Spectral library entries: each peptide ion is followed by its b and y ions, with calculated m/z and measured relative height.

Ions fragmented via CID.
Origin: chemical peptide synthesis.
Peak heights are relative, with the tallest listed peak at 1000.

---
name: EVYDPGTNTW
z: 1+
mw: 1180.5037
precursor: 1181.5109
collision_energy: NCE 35
moz: [661.283, 675.310, 762.330, 790.337, 876.373, 953.400, 977.421]
height: [20, 1000, 120, 320, 180, 130, 400]
annotation: ["b6", "y6", "b7", "y7", "b8", "y8", "b9"]

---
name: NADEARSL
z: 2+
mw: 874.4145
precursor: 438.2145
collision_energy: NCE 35
moz: [132.102, 186.087, 219.134, 301.114, 372.667, 375.235, 381.193, 430.157, 446.272, 501.194, 575.315, 657.295, 690.342, 744.327, 761.379]
height: [10, 410, 70, 60, 40, 110, 80, 170, 280, 50, 320, 100, 1000, 30, 30]
annotation: ["y1", "b2", "y2", "b3", "b7^2+", "y3", "y7^2+", "b4", "y4", "b5", "y5", "b6", "y6", "b7", "y7"]

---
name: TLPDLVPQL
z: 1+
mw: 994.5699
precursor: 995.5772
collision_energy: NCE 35
moz: [357.213, 427.219, 456.282, 540.303, 639.371, 736.424, 781.445, 864.483]
height: [550, 10, 40, 40, 1000, 20, 340, 60]
annotation: ["y3", "b4", "y4", "b5", "b6", "b7", "y7", "b8"]

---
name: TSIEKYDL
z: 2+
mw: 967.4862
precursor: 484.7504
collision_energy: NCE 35
moz: [189.087, 247.129, 269.647, 302.171, 390.711, 410.192, 419.203, 431.214, 434.227, 538.287, 559.309, 667.330, 722.372, 780.414, 837.399, 867.446]
height: [320, 60, 10, 40, 390, 70, 150, 120, 60, 140, 40, 620, 90, 1000, 220, 50]
annotation: ["b2", "y2", "y4^2+", "b3", "y6^2+", "y3", "b7^2+", "b4", "y7^2+", "y4", "b5", "y5", "b6", "y6", "b7", "y7"]

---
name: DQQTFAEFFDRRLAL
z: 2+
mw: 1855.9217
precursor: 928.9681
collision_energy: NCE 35
moz: [372.151, 472.324, 473.199, 519.298, 583.819, 619.338, 628.425, 691.305, 693.310, 743.452, 771.360, 807.425, 820.347, 827.902, 863.421, 871.455, 890.521, 967.416, 1037.589, 1114.484, 1229.511, 1385.612]
height: [10, 50, 20, 20, 30, 10, 540, 20, 20, 40, 60, 30, 40, 30, 210, 1000, 10, 30, 40, 40, 40, 10]
annotation: ["b3", "y4", "b4", "y8^2+", "y9^2+", "y10^2+", "y5", "b6", "b11^2+", "y6", "b12^2+", "y13^2+", "b7", "b13^2+", "b14^2+", "y14^2+", "y7", "b8", "y8", "b9", "b10", "b11"]